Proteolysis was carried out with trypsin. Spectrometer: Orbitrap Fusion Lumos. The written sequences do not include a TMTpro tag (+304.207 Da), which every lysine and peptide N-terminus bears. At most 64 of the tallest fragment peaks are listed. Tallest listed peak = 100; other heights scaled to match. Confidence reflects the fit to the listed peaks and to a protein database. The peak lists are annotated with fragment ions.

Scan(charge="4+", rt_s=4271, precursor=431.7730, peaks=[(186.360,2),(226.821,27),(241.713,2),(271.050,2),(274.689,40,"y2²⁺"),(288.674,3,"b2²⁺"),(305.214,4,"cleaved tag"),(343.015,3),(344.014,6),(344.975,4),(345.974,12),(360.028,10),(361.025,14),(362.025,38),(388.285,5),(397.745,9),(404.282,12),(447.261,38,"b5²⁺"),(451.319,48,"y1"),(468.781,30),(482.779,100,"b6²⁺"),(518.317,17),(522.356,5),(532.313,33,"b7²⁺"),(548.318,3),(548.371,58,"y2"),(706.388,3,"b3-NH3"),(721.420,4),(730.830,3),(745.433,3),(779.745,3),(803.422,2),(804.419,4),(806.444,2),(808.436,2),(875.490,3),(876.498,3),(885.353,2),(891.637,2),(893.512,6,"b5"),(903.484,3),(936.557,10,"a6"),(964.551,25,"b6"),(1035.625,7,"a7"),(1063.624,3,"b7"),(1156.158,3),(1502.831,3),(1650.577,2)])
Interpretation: RDFVAAVLPK (0.99)
Modified residues: only the fixed ones | Formula: C68[13C]14H136N16[15N]4O19 | Theoretical neutral mass: 1723.0642 Da | Precursor error: -0.7 ppm | Intensity explained: 60% | Bond coverage: 6 of 9 | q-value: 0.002 | Measured neutral mass: 1723.063 Da